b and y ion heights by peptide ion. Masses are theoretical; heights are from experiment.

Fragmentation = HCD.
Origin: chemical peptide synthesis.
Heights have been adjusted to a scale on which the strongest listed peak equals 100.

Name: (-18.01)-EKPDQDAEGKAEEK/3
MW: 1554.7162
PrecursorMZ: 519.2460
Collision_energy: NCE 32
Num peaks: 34
147.113 20 y1
169.097 1 b3 2+
240.134 69 b2
276.155 15 y2
290.640 2 b5 2+
302.669 2 y5 2+
331.179 24 y6 2+
337.187 4 b3
348.153 5 b6 2+
383.672 1 b7 2+
395.701 3 y7 2+
405.198 4 y3
431.219 15 y8 2+
452.214 9 b4
476.235 20 y4
488.733 5 y9 2+
552.762 8 y10 2+
576.270 2 b11 2+
580.273 3 b5
604.330 3 y5
610.276 15 y11 2+
640.791 6 b12 2+
658.802 100 y12 2+
661.352 35 y6
695.299 20 b6
705.313 5 b13 2+
766.337 7 b7
790.394 11 y7
861.431 8 y8
895.379 5 b8
952.401 2 b9
976.458 7 y9
1104.517 3 y10
1219.544 5 y11

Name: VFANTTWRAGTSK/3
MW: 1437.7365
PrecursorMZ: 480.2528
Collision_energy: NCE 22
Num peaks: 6
247.144 14 b2
318.181 1 b3
504.267 3 y9 2+
561.289 10 y10 2+
596.807 100 y11 2+
670.341 38 y12 2+

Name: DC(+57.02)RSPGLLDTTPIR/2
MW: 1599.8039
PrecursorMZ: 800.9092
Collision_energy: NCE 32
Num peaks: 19
175.119 9 y1
276.065 2 b2
385.256 3 y3
432.166 6 b3
486.303 1 y4
519.198 3 b4
541.814 2 y10 2+
587.351 26 y5
663.380 2 y12 2+
702.378 3 y6
743.396 100 y13 2+
815.462 2 y7
899.440 8 b8
985.568 2 y9
1014.467 17 b9
1082.620 12 y10
1169.652 7 y11
1216.563 3 b11
1426.699 2 b13

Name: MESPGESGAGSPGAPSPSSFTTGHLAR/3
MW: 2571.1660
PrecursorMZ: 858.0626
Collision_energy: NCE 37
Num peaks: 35
175.119 23 y1
246.156 16 y2
248.653 4 y4 2+
261.090 46 b2
277.164 2 y5 2+
327.688 3 y6 2+
348.122 22 b3
359.240 17 y3
378.212 2 y7 2+
451.746 3 y8 2+
495.262 7 y9 2+
496.299 13 y4
538.778 9 y10 2+
553.320 36 y5
587.304 74 y11 2+
630.820 13 y12 2+
654.368 43 y6
679.347 20 y13 2+
714.865 4 y14 2+
755.416 73 y7
775.293 2 b8
791.902 22 y16 2+
846.330 3 b9
902.484 39 y8
971.474 6 y21 2+
989.516 45 y9
1076.548 50 y10
1173.601 100 y11
1260.633 31 y12
1357.686 92 y13
1428.723 7 y14
1485.745 6 y15
1582.797 15 y16
1669.829 2 y17
1726.851 2 y18

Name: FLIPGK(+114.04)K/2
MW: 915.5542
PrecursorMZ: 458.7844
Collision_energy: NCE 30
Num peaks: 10
147.113 6 y1
261.160 59 b2
272.166 8 y4 2+
328.708 4 y5 2+
374.244 6 b3
389.251 5 y2
446.272 7 y3
543.325 100 y4
656.409 23 y5
769.493 3 y6

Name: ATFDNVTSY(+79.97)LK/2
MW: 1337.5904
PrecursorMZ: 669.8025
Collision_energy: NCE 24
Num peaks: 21
147.113 6 y1
173.092 22 b2
260.197 6 y2
320.160 1 b3
435.187 10 b4
452.712 1 y7 2+
503.227 9 y3
549.230 6 b5
583.760 69 y9 2+
590.259 23 y4
634.284 16 y10 2+
648.299 17 b6
691.306 100 y5
749.346 3 b7
790.375 22 y6
836.378 1 b8
904.418 29 y7
1019.445 42 y8
1079.408 1 b9
1166.513 35 y9
1192.492 2 b10

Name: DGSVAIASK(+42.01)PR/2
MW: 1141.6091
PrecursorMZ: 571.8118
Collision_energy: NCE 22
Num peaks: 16
260.088 16 b3
272.172 25 y2
357.219 1 y6 2+
359.156 15 b4
430.193 44 b5
442.277 23 y3
485.788 1 y9 2+
529.309 48 y4
543.277 23 b6
600.346 100 y5
614.314 14 b7
701.346 6 b8
713.430 71 y6
784.468 88 y7
871.452 6 b9
883.536 8 y8

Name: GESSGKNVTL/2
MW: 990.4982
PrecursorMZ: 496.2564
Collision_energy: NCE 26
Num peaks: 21
132.102 63 y1
187.071 97 b2
233.150 87 y2
274.103 18 b3
330.651 2 b7 2+
332.218 2 y3
359.708 1 y7 2+
361.135 3 b4
380.185 9 b8 2+
403.224 15 y8 2+
418.157 2 b5
430.709 37 b9 2+
446.261 2 y4
546.252 7 b6
574.356 3 y5
631.377 36 y6
660.295 18 b7
718.409 38 y7
759.363 84 b8
805.441 100 y8
860.411 44 b9

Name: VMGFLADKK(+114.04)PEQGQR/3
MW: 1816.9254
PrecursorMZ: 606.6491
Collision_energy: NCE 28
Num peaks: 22
175.119 2 y1
231.116 11 b2
288.138 6 b3
357.680 3 y6 2+
360.199 2 y3
435.206 2 b4
478.749 1 y7 2+
488.258 3 y4
542.797 7 y8 2+
552.797 1 b9 2+
600.310 8 y9 2+
601.324 3 b10 2+
617.300 1 y5
635.829 24 y10 2+
692.371 28 y11 2+
714.353 22 y6
765.905 10 y12 2+
794.416 100 y13 2+
859.936 24 y14 2+
956.491 6 y7
1084.586 1 y8
1199.613 1 y9

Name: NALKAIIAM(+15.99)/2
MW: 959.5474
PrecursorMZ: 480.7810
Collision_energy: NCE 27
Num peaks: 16
166.053 100 y1
186.087 22 b2
237.090 81 y2
299.171 18 b3
350.174 13 y3
398.258 1 b8 2+
427.266 2 b4
463.258 4 y4
498.303 15 b5
534.296 3 y5
611.388 32 b6
662.391 25 y6
724.472 26 b7
775.475 44 y7
795.509 20 b8
846.512 7 y8

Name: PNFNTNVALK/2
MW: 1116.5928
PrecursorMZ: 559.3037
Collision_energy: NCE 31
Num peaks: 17
147.113 37 y1
212.103 100 b2
260.197 29 y2
331.234 28 y3
359.171 17 b3
430.302 9 y4
473.214 8 b4
544.345 11 y5
574.262 8 b5
645.393 32 y6
688.305 10 b6
759.436 48 y7
787.373 12 b7
858.410 10 b8
906.504 96 y8
971.495 4 b9
1020.547 76 y9